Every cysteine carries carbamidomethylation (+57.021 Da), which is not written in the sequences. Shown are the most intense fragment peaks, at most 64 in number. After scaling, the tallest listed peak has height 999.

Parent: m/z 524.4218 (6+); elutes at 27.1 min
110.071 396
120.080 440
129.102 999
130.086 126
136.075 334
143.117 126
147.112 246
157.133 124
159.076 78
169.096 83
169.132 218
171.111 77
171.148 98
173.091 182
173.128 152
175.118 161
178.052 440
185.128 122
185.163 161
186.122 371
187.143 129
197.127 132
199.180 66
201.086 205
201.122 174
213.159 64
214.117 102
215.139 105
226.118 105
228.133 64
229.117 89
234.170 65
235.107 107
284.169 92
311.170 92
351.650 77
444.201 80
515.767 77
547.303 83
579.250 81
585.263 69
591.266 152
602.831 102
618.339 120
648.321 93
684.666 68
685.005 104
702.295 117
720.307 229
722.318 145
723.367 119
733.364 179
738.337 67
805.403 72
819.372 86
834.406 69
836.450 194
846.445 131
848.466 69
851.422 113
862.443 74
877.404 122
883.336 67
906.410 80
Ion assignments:
- 147.112: y1
- 284.169: y2
- 444.201: y3
- 591.266: y4
- 720.307: y5
- 819.372: y6
- 906.410: y7
- 171.111: b2
- 684.666: b20(3+)
- 129.102: y1-18
- 130.086: y1-17
- 702.295: y5-18
- 351.650: y5-18(2+)
- 143.117: a2
- 311.170: internal PVN
- 110.071: immonium H
- 120.080: immonium F
- 685.005: b20(3+) iso1
Sequence: LGKPVNPNLHVGICGEHGGDPSSVEFCHK - 90%
Chemical formula: C135H209N41O42S2 | Bonds covered: 9 of 28 | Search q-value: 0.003 | Order not shown by the fragments: L1-G2, K3-D20, P21-S22

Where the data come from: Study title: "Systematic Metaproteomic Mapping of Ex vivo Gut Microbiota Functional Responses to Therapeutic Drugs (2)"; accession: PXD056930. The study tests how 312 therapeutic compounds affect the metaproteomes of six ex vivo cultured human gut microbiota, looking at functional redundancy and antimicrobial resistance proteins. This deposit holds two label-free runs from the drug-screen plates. Proteins were cut into peptides with trypsin. Instrument and fragmentation method: Orbitrap Exploris 480, HCD.